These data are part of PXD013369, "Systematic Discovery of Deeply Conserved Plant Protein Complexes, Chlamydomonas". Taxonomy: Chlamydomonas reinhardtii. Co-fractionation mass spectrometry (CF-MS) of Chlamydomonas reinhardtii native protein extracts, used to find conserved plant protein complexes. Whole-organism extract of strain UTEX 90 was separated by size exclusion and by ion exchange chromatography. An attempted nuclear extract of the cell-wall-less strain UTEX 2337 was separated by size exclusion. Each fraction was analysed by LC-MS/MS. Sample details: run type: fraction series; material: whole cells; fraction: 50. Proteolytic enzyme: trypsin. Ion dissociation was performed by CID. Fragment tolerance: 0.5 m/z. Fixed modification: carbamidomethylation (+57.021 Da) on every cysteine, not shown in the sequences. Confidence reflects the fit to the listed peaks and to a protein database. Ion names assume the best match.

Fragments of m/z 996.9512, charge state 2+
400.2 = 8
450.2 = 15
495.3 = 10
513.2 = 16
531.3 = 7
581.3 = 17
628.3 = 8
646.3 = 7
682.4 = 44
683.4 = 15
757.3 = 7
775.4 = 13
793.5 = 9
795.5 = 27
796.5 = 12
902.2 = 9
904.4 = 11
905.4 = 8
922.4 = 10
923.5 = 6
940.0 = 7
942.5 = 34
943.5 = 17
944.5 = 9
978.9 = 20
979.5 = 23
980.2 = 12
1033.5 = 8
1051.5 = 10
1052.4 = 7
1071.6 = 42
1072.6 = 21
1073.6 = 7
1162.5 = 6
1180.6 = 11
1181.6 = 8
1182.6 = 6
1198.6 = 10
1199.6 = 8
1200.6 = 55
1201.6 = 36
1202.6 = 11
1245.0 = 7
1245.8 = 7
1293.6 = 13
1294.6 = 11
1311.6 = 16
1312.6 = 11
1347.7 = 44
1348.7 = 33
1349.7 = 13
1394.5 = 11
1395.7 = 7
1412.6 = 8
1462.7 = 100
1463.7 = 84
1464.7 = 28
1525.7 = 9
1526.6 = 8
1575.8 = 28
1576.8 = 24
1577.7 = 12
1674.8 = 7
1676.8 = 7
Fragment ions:
- y4, 450.2
- y5 +M, 581.3
- y6 +T, 682.4
- y7 +L, 795.5
- y8 +F, 942.5
- y9 +E, 1071.6
- y10 +E, 1200.6
- y11 +F, 1347.7
- y12 +D, 1462.7
- y13 +I, 1575.8
- y14 +T, 1676.8
- b6, 531.3
- b7 +D, 646.3
- b8 +F, 793.5
- b9 +E, 922.4
- b10 +E, 1051.5
- b11 +F, 1198.6
- b12 +L, 1311.6
- b13 +T, 1412.6
- b15 +MM, 1674.8
- y16-18^2+, 902.2
- b5-18, 400.2
- b6-18, 513.2
- b7-18, 628.3
- b8-18, 775.4
- b9-18, 904.4
- b10-18, 1033.5
- b11-18, 1180.6
- b12-18, 1293.6
- b14-18, 1525.7
- y6 13C, 683.4
- y7 13C, 796.5
- b9 13C, 923.5
- y8 13C, 943.5
- b10 13C, 1052.4
- y9 13C, 1072.6
- b11-18 13C, 1181.6
- b11 13C, 1199.6
- y10 13C, 1201.6
- b12-18 13C, 1294.6
- b12 13C, 1312.6
- y11 13C, 1348.7
- y12 13C, 1463.7
- b14-18 13C, 1526.6
- y13 13C, 1576.8
ID: DGSGTIDFEEFLTMMTAK
Posterior probability: 0.99
Modified residues: none
Formula: C86H133N19O31S2
Calculated monoisotopic mass: 1991.8856 Da
Error: +1.1 ppm
Share of listed intensity explained: 81%
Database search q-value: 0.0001
Protein: Caltractin (P05434)
Protein positions: 76-93
Species: Chlamydomonas reinhardtii